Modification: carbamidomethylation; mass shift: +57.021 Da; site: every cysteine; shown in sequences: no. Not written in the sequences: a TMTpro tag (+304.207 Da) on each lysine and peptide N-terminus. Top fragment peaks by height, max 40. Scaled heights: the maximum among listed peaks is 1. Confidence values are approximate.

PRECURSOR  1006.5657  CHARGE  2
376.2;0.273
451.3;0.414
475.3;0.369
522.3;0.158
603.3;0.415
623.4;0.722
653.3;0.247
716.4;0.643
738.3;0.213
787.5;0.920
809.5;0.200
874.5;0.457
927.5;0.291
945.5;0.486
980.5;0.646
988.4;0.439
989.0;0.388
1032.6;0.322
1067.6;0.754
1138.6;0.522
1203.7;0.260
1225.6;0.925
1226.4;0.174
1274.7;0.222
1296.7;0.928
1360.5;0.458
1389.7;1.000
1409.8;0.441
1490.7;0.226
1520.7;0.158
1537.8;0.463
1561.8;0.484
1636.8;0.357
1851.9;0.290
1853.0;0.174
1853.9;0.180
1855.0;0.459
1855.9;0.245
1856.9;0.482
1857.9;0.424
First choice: AVQLASASGNADTAK [almost certain]
Molecular formula: C73[13C]14H148N20[15N]4O29
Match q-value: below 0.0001
Protein match: VWFA domain-containing protein (KY5_2810, A0A291Q8F1)
Taxon: Streptomyces formicae
Neutral mass: 2011.117 Da
Residues whose order the peaks leave open: G9-N10
Identified fragments:
  376.2 b1
  451.3 y1
  475.3 b2
  522.3 y2
  603.3 b3
  623.4 y3
  716.4 b4
  738.3 y4
  787.5 b5
  809.5 y5
  874.5 b6
  927.5 b7-H2O
  945.5 b7
  980.5 y7
  1032.6 b8
  1067.6 y8
  1138.6 y9
  1203.7 b10
  1225.6 y10
  1274.7 b11
  1296.7 y11
  1389.7 b12
  1409.8 y12
  1490.7 b13
  1537.8 y13
  1561.8 b14
  1636.8 y14

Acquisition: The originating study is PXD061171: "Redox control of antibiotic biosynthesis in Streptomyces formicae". The specimen is from Streptomyces formicae. Recorded for this sample: material: whole-cell biomass; medium: SFM agar; time: 5 days growth. The sample was digested using trypsin. Spectra from Orbitrap Eclipse, fragmentation method CID. Fragment masses are of low resolution, good to about 0.5 m/z.